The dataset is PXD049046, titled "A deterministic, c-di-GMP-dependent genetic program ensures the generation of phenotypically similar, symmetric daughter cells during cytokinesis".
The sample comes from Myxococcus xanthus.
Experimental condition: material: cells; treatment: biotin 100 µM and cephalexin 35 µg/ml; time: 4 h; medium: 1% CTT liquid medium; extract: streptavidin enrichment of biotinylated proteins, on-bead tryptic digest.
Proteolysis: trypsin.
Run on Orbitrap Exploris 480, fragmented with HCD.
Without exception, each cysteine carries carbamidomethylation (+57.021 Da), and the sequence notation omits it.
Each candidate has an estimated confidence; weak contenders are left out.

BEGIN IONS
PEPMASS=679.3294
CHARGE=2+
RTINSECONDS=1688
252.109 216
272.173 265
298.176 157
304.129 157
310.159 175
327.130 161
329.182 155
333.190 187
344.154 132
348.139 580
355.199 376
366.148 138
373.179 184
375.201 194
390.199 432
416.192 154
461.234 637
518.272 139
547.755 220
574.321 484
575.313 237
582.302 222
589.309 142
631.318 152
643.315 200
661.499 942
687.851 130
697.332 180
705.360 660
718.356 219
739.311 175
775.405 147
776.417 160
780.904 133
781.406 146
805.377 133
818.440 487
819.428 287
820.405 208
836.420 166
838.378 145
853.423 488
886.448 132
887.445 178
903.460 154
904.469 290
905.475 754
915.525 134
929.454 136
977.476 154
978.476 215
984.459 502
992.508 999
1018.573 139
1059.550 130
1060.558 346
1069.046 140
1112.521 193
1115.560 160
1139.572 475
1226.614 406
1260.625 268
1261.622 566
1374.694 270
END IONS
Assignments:
m/z 992.508: y9
m/z 905.475: y8
m/z 705.360: y6
m/z 461.234: y4
m/z 348.139: b3-H2O
m/z 818.440: y7
m/z 574.321: y5
m/z 1139.572: y10
m/z 390.199: y3
m/z 1226.614: y11
m/z 366.148: b3
Best candidate: MSFSSLMLANEK
Assignment confidence: very high, 99%
Modified residues: none
Calculated mass: 1356.6418 Da
Precursor error: +1.8 ppm
Bonds covered: 9 of 11
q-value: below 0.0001
Observed mass: 1356.644 Da
Probably mixed in: INTQWLLTSGTTEANAWK, 3+, precursor 678.68. Ions: b3 329.182, y2 333.190, y4 518.272, y5 589.309, b5 643.315, y6 718.356